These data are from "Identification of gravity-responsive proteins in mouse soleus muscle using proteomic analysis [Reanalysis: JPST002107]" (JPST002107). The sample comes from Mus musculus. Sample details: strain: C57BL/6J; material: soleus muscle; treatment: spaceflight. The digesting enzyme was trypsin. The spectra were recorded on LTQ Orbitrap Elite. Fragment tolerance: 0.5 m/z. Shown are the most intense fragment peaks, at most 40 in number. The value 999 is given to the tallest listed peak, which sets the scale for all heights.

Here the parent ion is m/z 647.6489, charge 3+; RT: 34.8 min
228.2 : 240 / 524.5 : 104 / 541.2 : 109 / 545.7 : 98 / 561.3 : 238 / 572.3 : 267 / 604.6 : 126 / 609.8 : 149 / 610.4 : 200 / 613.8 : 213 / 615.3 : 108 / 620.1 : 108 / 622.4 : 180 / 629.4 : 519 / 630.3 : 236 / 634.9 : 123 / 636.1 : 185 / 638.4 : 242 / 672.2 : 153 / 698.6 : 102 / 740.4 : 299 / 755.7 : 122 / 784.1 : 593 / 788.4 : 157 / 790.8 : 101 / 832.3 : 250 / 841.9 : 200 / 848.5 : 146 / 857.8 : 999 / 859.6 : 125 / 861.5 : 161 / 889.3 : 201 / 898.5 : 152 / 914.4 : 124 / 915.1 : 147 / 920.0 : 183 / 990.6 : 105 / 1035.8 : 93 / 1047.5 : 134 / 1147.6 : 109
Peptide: LNFSHGTH[Carbamidomethyl]EYHAETIK (0.35); or LNFSHGTHE[Carbamidomethyl]YHAETIK (0.30); or LNFSH[Carbamidomethyl]GTHEYHAETIK (0.20)
Positional isomers that this scan does not fully resolve.
From protein: Pyruvate kinase PKM (Pkm, P52480)
Organism: Mus musculus
Neutral mass: 1939.925 Da
Interpreted peaks, taking the likeliest candidate:
  857.8 y14^2
  784.1 y13^2
  740.4 y12^2 or b7-NH3
  572.3 y14^3
  638.4 b6-H2O
  228.2 b2
  561.3 y5
  622.4 b10^2
  861.5 y7
  672.2 y11^2
  848.5 y14-H2O^2
  914.4 y15^2
  541.2 b9^2
  990.6 y8
  698.6 y6
  790.8 b13^2